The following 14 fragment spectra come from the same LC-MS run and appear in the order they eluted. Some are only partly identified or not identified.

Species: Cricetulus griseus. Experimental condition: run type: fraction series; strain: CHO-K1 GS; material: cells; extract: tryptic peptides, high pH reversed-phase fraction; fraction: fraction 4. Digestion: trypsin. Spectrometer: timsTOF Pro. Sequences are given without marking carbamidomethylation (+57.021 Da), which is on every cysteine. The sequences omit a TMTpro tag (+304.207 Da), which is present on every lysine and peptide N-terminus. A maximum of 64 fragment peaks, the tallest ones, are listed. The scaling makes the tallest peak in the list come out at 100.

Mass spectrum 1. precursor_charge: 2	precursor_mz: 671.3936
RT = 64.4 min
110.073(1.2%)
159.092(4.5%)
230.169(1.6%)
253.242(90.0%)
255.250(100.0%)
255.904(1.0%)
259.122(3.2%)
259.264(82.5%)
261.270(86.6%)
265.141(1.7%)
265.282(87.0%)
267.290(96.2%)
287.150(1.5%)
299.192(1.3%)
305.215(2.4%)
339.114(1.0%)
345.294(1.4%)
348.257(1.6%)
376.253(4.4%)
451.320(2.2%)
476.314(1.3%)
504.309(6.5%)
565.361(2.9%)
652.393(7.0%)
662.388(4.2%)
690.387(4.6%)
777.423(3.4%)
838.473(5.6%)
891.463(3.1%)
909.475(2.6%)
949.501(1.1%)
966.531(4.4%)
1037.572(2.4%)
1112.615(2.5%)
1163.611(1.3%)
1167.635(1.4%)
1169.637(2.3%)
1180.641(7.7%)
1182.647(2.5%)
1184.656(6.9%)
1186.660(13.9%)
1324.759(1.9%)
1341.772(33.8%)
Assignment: AGAWSNK (confidence 0.80)
Fragment annotation: 451.320 = y1 | 565.361 = y2 | 652.393 = y3 | 838.473 = y4 | 966.531 = y6 | 376.253 = b1 | 504.309 = b3 | 690.387 = b4 | 777.423 = b5 | 891.463 = b6 | 949.501 = y6-NH3 | 348.257 = a1 | 476.314 = a3 | 662.388 = precursor-H2O^2 | 1341.772 = precursor | 159.092 = imm(W) | 305.215 = intact tag

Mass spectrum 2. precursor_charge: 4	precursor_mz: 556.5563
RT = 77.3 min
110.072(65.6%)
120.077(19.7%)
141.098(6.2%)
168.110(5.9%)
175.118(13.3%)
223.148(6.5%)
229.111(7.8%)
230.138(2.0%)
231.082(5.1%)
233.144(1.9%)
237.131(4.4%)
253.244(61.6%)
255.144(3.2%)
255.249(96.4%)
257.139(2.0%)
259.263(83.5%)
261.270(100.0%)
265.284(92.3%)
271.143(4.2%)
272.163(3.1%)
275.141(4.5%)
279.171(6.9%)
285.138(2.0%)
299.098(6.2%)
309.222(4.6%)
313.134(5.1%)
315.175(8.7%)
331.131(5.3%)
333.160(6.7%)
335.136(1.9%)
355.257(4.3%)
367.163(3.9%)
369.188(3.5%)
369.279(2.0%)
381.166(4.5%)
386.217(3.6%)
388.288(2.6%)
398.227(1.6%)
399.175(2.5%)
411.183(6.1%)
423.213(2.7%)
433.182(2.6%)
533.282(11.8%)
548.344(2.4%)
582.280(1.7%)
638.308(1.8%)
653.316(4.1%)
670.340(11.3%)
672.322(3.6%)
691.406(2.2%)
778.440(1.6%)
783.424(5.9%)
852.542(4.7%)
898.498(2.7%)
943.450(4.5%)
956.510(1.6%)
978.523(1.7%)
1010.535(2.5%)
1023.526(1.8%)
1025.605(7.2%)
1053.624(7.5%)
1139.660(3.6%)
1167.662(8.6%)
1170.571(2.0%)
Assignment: KDSNNLCLHFNPR (confidence 0.98)
Mass error: +3.8 ppm; Share of listed intensity explained: 20%; Species: Cricetulus griseus
Fragment annotation: 175.118 = y1 | 386.217 = y3 | 533.282 = y4 | 670.340 = y5 | 783.424 = y6 | 943.450 = y7 | 1170.571 = y9 | 852.542 = b2 | 1053.624 = b4 | 1167.662 = b5 | 255.144 = y2-NH3 | 369.188 = y3-NH3 | 653.316 = y5-NH3 | 1139.660 = a5 | 110.072 = imm(H)

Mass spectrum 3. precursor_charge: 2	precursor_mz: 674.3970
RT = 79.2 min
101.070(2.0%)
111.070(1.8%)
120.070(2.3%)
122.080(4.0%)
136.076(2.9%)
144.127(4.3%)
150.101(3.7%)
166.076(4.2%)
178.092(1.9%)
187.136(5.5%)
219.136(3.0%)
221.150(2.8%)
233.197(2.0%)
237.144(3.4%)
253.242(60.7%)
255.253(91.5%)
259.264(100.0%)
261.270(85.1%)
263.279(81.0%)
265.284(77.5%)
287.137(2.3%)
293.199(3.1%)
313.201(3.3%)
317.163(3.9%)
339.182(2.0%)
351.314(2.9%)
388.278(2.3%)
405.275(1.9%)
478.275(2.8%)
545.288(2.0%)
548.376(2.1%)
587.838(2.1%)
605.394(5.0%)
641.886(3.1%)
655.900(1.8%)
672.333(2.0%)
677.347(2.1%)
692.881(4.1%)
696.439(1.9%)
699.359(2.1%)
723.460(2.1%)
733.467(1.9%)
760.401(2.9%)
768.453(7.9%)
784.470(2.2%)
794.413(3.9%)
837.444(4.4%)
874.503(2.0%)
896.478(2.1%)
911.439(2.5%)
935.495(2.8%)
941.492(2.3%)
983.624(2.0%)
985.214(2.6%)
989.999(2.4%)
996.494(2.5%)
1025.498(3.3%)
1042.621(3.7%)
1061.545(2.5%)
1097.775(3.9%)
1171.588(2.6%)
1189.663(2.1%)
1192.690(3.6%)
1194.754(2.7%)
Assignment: GAFYGPK (confidence 0.30)
Fragment annotation: 548.376 = y2 | 605.394 = y3 | 768.453 = y4 | 405.275 = a2 | 136.076 = imm(Y)

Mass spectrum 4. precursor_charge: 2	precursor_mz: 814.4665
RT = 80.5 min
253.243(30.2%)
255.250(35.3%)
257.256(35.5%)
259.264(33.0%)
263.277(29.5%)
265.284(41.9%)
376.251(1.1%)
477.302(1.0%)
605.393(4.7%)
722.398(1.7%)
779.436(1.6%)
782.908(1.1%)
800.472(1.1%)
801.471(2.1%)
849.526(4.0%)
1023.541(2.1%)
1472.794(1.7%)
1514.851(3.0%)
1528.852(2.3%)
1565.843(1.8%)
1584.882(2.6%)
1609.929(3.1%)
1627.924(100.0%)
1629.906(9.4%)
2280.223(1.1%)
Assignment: ATGSTGPFPGK (confidence 0.90)
Mass error: -2.6 ppm; Share of listed intensity explained: 32%
Fragment annotation: 605.393 = y3 | 376.251 = b1 | 477.302 = b2 | 722.398 = b5 | 1023.541 = b8 | 1627.924 = precursor

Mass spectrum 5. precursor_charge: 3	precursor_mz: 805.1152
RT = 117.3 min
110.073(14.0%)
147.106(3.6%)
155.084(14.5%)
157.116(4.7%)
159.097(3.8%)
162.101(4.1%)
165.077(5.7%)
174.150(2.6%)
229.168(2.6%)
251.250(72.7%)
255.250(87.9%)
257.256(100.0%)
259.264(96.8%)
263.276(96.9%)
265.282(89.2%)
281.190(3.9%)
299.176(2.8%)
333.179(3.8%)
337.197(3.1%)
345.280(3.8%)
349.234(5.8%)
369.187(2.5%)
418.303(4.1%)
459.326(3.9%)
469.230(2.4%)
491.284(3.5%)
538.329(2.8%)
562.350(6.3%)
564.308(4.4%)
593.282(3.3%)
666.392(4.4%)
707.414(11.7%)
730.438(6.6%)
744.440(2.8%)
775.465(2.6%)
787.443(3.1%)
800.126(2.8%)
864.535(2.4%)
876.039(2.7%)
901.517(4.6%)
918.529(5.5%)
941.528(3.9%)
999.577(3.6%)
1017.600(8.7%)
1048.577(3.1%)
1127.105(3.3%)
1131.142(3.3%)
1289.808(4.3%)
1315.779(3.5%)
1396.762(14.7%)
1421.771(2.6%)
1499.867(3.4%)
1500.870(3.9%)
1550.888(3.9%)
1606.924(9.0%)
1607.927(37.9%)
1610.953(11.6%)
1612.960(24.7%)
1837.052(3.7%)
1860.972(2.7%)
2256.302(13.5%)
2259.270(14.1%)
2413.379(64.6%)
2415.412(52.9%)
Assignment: LGSPATSVPGMGLHPPGPPLAR (confidence 0.85)
Mass error: -1.4 ppm; Share of listed intensity explained: 8%
Fragment annotation: 707.414 = y7 | 941.528 = y9 | 1396.762 = y14 | 418.303 = b1 | 562.350 = b3 | 730.438 = b5 | 918.529 = b7 | 1017.600 = b8 | 1860.972 = b17 | 787.443 = y8-NH3 | 999.577 = b8-H2O | 110.073 = imm(H)

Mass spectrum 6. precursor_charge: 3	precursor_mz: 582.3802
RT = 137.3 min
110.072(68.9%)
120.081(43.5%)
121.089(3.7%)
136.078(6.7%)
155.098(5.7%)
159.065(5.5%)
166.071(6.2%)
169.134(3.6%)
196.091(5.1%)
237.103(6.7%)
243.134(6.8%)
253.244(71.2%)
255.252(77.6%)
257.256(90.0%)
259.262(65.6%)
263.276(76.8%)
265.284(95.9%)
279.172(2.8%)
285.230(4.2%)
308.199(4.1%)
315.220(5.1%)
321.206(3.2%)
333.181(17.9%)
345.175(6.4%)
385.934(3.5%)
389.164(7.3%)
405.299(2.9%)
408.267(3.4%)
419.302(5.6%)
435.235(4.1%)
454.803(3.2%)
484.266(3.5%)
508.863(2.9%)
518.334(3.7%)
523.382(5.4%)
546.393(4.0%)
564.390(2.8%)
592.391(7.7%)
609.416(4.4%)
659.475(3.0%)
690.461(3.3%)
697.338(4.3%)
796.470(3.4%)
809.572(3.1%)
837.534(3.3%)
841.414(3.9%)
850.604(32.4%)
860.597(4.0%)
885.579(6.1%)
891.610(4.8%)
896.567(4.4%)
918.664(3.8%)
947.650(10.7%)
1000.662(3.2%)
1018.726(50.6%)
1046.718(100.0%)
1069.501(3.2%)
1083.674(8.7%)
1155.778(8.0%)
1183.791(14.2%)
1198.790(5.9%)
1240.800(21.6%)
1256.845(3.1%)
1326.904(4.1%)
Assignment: LKPVHGLIFL (confidence 0.90)
Mass error: -4.2 ppm; Share of listed intensity explained: 34%; Species: Cricetulus griseus
Fragment annotation: 279.172 = y2 | 850.604 = b2 | 947.650 = b3 | 1046.718 = b4 | 1183.791 = b5 | 592.391 = b5^2 | 1240.800 = b6 | 1018.726 = a4 | 1155.778 = a5 | 110.072 = imm(H) | 120.081 = imm(F)

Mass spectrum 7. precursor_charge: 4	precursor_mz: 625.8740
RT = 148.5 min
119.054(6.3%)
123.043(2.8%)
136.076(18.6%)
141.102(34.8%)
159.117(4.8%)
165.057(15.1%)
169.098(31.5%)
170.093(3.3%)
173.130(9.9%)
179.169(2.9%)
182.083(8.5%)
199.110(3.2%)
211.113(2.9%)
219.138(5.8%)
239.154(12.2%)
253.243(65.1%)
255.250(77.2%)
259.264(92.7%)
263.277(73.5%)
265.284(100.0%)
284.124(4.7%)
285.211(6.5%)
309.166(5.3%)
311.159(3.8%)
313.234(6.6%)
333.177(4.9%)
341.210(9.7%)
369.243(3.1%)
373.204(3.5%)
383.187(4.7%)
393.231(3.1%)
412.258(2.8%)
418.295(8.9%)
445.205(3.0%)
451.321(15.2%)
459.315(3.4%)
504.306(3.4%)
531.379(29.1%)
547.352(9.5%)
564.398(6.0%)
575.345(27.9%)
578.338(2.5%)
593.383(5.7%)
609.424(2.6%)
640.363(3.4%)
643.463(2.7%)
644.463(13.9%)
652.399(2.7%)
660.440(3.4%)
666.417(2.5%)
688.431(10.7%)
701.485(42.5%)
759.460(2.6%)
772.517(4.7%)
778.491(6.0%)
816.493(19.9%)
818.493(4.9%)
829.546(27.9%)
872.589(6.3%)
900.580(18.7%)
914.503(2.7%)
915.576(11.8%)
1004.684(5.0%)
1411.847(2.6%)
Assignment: AAGAIAGVPAASLVTPADVIK (confidence 0.70)
Fragment annotation: 451.321 = y1 | 564.398 = y2 | 778.491 = y4 | 504.306 = b3 | 575.345 = b4 | 688.431 = b5 | 759.460 = b6 | 816.493 = b7 | 915.576 = b8 | 547.352 = a4

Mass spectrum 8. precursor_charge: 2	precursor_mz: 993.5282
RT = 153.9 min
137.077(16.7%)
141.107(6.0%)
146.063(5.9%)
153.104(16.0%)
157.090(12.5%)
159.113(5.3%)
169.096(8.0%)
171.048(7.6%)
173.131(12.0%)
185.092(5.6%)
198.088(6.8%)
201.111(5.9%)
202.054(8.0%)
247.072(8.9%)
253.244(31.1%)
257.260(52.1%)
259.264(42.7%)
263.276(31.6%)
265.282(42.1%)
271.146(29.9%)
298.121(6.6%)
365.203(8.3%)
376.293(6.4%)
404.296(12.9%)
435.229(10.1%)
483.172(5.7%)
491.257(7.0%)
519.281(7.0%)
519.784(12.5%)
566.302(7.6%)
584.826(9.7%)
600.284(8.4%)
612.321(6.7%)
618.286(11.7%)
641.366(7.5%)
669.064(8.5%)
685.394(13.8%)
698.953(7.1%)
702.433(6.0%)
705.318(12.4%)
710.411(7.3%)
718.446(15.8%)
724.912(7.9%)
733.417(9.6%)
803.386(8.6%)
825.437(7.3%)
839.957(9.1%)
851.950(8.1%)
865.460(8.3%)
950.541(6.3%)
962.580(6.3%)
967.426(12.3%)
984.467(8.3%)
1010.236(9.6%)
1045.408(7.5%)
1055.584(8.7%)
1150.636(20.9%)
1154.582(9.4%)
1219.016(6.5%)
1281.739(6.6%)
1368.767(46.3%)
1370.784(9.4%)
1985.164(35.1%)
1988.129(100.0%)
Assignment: VVSQYSSLLSPMSVNA (confidence 0.75)
Fragment annotation: 618.286 = y6 | 705.318 = y7 | 718.446 = b4 | 1055.584 = b7 | 1281.739 = b9 | 1368.767 = b10 | 600.284 = y6-H2O | 950.541 = b6-H2O | 1150.636 = b8-H2O | 376.293 = a1

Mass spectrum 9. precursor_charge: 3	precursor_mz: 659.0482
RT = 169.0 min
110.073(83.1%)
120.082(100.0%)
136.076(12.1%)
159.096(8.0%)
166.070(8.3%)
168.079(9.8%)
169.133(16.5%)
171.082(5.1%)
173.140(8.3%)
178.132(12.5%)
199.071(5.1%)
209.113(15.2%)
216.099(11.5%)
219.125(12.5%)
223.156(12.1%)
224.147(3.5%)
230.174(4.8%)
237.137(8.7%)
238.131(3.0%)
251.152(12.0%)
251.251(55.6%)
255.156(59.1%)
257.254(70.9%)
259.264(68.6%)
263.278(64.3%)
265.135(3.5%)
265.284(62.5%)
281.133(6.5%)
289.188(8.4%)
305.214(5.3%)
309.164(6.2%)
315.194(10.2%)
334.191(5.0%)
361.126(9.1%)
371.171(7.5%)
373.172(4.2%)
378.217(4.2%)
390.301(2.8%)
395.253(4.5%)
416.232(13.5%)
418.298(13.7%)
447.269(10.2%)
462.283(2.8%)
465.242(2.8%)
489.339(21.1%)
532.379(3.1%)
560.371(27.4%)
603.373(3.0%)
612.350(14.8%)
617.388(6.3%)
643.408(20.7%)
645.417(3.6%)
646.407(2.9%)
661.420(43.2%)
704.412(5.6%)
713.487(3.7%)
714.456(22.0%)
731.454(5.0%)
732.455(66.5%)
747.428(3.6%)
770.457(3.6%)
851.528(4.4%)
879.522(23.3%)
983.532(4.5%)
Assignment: LAATAFISQGVPVHLF (confidence 0.99)
Mass error: -1.8 ppm; Share of listed intensity explained: 45%; Species: Cricetulus griseus
Fragment annotation: 416.232 = y3 | 612.350 = y5 | 983.532 = y9 | 418.298 = b1 | 489.339 = b2 | 560.371 = b3 | 661.420 = b4 | 732.455 = b5 | 879.522 = b6 | 643.408 = b4-H2O | 714.456 = b5-H2O | 390.301 = a1 | 532.379 = a3 | 851.528 = a6 | 216.099 = internal SQ | 223.156 = internal HL-CO | 251.152 = internal HL | 447.269 = internal PVHL | 110.073 = imm(H) | 120.082 = imm(F) | 305.214 = intact tag

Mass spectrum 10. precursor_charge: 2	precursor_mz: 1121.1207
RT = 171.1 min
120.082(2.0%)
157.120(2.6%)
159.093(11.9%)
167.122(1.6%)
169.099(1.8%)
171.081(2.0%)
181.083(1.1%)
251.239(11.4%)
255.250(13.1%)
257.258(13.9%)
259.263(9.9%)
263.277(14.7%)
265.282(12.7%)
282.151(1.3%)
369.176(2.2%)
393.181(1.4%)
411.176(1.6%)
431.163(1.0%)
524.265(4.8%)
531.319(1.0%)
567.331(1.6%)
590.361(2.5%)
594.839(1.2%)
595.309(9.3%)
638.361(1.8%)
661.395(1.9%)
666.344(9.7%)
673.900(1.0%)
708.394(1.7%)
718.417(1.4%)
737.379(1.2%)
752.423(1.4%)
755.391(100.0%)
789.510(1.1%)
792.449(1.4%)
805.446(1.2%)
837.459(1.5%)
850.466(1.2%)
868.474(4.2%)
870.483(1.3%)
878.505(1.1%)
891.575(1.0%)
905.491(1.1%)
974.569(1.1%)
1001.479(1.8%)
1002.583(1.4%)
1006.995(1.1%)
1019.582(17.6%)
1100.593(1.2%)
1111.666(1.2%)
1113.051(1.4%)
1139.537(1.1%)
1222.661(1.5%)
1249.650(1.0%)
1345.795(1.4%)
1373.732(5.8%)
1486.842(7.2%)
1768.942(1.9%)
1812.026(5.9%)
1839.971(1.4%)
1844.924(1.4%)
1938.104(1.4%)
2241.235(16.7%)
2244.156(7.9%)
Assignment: WVAGSTLPAWIPPSELAAA (confidence 0.90)
Mass error: +4.6 ppm; Share of listed intensity explained: 48%
Fragment annotation: 755.391 = y8 | 868.474 = y9 | 590.361 = b2 | 661.395 = b3 | 718.417 = b4 | 805.446 = b5 | 1019.582 = b7 | 1373.732 = b10 | 1486.842 = b11 | 737.379 = y8-H2O | 850.466 = y9-H2O | 595.309 = internal PPSELA | 159.093 = imm(W)

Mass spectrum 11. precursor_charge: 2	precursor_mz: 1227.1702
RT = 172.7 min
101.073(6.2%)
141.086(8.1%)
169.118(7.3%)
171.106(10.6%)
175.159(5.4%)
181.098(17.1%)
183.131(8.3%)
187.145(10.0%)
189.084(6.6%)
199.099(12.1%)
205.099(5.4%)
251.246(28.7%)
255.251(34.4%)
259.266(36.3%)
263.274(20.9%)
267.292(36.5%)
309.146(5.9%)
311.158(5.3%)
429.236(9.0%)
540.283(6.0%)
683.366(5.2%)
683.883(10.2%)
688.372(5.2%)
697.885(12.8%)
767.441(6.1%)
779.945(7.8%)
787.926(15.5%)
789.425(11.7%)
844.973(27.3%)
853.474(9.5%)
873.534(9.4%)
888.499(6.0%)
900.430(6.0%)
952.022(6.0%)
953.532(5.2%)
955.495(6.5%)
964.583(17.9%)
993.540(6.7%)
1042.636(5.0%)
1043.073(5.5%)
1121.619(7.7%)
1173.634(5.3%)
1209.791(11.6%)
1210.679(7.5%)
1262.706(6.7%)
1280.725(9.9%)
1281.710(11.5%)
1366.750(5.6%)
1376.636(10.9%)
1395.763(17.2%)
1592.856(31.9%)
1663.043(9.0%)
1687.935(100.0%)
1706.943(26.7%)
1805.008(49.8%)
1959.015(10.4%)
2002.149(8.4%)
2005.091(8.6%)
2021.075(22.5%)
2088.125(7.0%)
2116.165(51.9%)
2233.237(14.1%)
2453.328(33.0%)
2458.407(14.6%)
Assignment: GLQFTLGTSANPTIVDTIVMA (confidence 0.55)
Fragment annotation: 1173.634 = y11 | 964.583 = b6 | 1280.725 = b10 | 1592.856 = b13 | 1805.008 = b15 | 2021.075 = b17 | 2233.237 = b19 | 1262.706 = b10-H2O | 1687.935 = b14-H2O | 2116.165 = b18-H2O | 2453.328 = precursor | 429.236 = internal TIVD

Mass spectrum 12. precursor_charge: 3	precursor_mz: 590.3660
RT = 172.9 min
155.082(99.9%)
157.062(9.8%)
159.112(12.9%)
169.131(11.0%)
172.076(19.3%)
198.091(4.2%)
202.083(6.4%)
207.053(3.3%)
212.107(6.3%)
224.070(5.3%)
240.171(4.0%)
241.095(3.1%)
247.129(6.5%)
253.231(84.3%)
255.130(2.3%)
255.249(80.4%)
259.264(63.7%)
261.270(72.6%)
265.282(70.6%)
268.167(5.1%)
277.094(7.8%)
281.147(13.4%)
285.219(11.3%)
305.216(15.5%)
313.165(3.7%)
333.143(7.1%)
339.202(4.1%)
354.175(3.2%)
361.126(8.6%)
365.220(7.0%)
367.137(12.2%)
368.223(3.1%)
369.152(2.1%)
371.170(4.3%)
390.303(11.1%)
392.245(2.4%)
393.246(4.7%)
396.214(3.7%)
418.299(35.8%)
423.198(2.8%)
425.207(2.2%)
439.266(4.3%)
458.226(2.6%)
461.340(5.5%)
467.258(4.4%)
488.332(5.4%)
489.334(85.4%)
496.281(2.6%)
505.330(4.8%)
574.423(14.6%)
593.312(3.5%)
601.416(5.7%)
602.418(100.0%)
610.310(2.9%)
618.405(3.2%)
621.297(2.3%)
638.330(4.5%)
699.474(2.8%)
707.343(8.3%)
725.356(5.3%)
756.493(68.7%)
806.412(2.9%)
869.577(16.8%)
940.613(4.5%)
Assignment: IAIPGLAGAGNSVLLV (confidence 0.80)
Fragment annotation: 418.299 = b1 | 489.334 = b2 | 602.418 = b3 | 699.474 = b4 | 756.493 = b5 | 869.577 = b6 | 940.613 = b7 | 390.303 = a1 | 461.340 = a2 | 574.423 = a3 | 268.167 = internal IPG | 339.202 = internal AIPG | 467.258 = internal PGLAGA | 305.216 = intact tag

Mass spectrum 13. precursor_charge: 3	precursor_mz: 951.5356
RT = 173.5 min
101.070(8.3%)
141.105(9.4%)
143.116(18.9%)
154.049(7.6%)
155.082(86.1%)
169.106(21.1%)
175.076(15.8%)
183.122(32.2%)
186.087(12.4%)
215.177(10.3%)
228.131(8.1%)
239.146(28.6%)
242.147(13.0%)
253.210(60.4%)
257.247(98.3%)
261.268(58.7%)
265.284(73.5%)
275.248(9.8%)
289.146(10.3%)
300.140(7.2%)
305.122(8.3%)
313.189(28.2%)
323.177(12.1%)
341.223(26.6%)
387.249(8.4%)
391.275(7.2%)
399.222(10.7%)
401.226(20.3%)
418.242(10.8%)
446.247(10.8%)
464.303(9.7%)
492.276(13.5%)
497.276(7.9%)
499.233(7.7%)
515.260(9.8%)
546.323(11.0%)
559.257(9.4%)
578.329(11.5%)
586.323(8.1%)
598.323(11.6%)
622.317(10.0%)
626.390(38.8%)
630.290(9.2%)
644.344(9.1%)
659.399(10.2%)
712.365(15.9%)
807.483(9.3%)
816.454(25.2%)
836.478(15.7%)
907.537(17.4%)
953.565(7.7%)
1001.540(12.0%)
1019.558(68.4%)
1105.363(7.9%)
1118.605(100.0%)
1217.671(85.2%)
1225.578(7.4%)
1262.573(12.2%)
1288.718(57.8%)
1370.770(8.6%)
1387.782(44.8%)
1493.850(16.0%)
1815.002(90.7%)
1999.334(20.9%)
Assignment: IGGQSSGQVVAVDLQAMAPLPGVIQI (confidence 0.90)
Mass error: +1.7 ppm; Share of listed intensity explained: 38%
Fragment annotation: 626.390 = y6 | 1019.558 = b8 | 1118.605 = b9 | 1217.671 = b10 | 1288.718 = b11 | 1387.782 = b12 | 1815.002 = b16 | 816.454 = b6-H2O | 1001.540 = b8-H2O | 1370.770 = b12-NH3 | 300.140 = internal MAP | 313.189 = internal LQA | 399.222 = internal AVDL | 101.070 = imm(Q)

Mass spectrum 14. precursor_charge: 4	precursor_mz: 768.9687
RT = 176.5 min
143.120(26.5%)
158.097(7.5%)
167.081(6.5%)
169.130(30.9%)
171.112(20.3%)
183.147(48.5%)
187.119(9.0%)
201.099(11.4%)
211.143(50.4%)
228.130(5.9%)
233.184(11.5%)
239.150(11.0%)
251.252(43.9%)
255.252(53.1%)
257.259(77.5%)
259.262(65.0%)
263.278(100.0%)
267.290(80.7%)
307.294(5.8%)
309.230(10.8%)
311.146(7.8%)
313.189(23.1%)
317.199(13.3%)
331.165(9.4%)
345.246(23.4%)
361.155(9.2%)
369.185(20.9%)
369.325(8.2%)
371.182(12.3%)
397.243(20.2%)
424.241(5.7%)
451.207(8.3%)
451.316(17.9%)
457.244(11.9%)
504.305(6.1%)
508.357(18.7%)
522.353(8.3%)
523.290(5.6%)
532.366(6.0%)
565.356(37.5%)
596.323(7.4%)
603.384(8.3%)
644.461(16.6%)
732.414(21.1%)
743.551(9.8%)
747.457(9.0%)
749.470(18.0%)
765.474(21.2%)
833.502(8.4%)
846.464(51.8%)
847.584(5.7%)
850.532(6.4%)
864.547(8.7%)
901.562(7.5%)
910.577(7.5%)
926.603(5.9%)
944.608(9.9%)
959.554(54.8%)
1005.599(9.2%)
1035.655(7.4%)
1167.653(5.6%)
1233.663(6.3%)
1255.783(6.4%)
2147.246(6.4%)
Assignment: QAVENILLSPLVVASSLGLVSLGGK (confidence 0.90)
Mass error: +0.1 ppm; Share of listed intensity explained: 19%
Fragment annotation: 451.316 = y1 | 565.356 = y3 | 765.474 = y5 | 864.547 = y6 | 504.305 = b2 | 603.384 = b3 | 732.414 = b4 | 846.464 = b5 | 959.554 = b6 | 747.457 = y5-H2O